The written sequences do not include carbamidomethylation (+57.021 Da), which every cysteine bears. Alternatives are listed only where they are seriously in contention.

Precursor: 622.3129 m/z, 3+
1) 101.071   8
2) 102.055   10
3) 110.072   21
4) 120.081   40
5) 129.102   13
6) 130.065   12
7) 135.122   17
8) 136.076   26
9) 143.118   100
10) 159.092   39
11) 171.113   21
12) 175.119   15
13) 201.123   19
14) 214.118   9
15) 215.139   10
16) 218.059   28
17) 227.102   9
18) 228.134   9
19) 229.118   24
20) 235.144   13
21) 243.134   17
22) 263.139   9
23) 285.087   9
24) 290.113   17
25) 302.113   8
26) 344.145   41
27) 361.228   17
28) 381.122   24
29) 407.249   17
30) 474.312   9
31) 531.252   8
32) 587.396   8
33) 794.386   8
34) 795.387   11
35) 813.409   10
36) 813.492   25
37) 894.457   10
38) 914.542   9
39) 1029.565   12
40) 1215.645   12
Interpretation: GIGCYVWDTPEILHAK[Label:13C(6)] (0.90)
Modified residues: a heavy SILAC label on K16; Formula: C79[13C]6H127N21O24S; Theoretical neutral mass: 1863.9285 Da; Precursor error: -6.2 ppm; Intensity explained: 65%; Bonds covered: 9 of 15; From protein: Nebulin (Neb, A0A571BF58); Protein positions: 5577-5592; Organism: Mus musculus; Neutral mass: 1863.917 Da; Order not fixed by the main ion series: G1-I2, C4-V6, P10-E11, H14-K16
Ions assigned:
immonium E: 102.055
immonium H: 110.072
y1-H2O: 135.122
immonium Y: 136.076
a2: 143.118
immonium W: 159.092
b2: 171.113
int EI-CO: 215.139
int GC: 218.059
int PE: 227.102
b3: 228.134
int YV-CO: 235.144
int EI: 243.134
int YV: 263.139
int WD: 302.113
y3: 361.228
int GCY: 381.122
y7++: 407.249
y4: 474.312
y5: 587.396
y7: 813.492
y8: 914.542
y9: 1029.565
y10: 1215.645

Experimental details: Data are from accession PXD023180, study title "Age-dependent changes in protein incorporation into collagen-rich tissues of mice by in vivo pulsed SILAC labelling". This sample is of Mus musculus origin. The sample: treatment: pulsed SILAC heavy lysine diet. Enzymatic digestion was performed using trypsin. Fragmentation: HCD.